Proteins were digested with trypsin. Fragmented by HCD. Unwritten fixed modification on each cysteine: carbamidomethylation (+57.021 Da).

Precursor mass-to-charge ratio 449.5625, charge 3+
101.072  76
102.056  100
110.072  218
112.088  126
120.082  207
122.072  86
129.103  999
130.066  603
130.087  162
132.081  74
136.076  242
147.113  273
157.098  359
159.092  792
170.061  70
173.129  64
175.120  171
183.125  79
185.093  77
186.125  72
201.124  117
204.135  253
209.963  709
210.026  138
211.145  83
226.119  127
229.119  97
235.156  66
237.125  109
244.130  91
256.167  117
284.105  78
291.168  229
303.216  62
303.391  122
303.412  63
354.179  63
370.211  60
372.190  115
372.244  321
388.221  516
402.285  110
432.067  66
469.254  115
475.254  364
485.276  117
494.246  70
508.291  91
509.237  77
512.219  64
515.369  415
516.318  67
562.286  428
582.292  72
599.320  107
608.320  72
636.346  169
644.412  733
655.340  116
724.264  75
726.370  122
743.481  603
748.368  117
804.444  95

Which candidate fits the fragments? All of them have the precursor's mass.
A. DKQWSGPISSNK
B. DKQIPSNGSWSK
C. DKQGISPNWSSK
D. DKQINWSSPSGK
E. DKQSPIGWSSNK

The answer is D. Compare the matched b and y ions: 3 for A, 4 for B, 4 for C, 11 for D and 4 for E.

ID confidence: 0.99
Fragment ions: [(101.072, "imm Q"), (129.103, "y1-H2O"), (130.087, "y1-NH3"), (147.113, "y1"), (159.092, "imm W"), (186.125, "y2-H2O"), (204.135, "y2"), (226.119, "b2-H2O"), (244.130, "b2"), (291.168, "y3"), (354.179, "b3-H2O"), (370.211, "y4-H2O"), (372.190, "b3"), (388.221, "y4"), (475.254, "y5"), (485.276, "b4"), (562.286, "y6"), (582.292, "b5-NH3"), (599.320, "b5"), (748.368, "y7")]